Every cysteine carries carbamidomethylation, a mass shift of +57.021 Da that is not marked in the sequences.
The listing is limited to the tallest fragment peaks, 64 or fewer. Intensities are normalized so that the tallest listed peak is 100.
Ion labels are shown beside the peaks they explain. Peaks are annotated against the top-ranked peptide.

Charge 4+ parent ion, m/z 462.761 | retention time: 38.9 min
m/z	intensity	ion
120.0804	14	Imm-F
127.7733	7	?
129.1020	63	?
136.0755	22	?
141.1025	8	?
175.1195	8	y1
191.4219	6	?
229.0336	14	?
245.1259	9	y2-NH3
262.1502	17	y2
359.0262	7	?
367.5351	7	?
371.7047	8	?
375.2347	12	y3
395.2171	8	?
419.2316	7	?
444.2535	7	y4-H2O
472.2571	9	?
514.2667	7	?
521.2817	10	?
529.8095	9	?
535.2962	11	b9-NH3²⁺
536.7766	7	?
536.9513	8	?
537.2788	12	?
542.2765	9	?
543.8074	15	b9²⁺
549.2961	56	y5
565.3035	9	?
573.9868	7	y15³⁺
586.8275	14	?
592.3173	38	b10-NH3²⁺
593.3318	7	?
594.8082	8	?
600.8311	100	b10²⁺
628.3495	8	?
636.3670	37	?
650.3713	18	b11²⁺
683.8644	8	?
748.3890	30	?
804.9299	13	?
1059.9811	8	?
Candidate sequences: {"KERAQRFGLNVSSISR": 0.90}
Modified residues: none
Calculated mass: 1847.0126 Da
Matched intensity: 46%
From protein: SAP domain-containing ribonucleoprotein (SARNP, P82979)
Taxon: Homo sapiens

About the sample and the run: Sample origin: Homo sapiens. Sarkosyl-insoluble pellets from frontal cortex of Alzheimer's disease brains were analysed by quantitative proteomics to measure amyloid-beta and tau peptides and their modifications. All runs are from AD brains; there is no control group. Sample conditions: material: frontal cortex; clinical group: Alzheimer's disease. The peptides result from digestion with Lys-N. Acquisition: HCD on Orbitrap Eclipse.